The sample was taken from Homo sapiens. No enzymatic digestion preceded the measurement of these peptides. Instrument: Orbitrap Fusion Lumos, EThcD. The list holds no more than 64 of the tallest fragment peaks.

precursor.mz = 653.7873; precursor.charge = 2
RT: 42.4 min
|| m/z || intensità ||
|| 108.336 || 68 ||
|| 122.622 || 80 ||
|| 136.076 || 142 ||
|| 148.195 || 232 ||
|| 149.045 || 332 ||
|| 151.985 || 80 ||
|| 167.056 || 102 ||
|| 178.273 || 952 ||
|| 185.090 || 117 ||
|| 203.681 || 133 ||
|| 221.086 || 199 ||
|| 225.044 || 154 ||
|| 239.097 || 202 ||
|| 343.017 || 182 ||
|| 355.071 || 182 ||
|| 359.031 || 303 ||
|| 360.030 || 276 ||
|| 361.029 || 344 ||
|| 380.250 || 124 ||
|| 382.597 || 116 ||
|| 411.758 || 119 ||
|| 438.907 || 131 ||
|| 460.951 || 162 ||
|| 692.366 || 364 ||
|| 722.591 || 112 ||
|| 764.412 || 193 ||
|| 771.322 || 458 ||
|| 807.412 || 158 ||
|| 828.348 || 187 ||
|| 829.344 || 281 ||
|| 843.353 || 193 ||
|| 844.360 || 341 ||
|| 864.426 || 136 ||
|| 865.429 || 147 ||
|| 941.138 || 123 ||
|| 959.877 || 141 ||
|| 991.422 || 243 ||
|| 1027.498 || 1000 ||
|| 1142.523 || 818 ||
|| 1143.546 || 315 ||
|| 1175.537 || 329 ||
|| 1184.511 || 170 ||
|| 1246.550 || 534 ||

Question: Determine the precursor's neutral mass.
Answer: 1305.560 Da [(m/z − 1.00728) × 2].

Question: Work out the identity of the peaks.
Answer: 844.360 = y7; 771.322 = z6; 828.348 = z7 +G; 1175.537 = z10 +AIY; 807.412 = c7; 864.426 = c8 +G; 1027.498 = c9 +Y; 1142.523 = c10 +D; 829.344 = z7+H; 692.366 = c6-H; 136.076 = immonium Y; 865.429 = c8 isotope

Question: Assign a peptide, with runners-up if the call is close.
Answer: DAIYGRNGYDY
Chance of being right: 0.99

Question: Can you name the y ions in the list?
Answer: y7.

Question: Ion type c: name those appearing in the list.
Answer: c7, c8, c9 and c10.

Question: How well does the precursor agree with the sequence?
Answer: Error -1.9 ppm vs. calculated m/z 653.7886.

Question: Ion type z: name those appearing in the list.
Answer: z6, z7 and z10.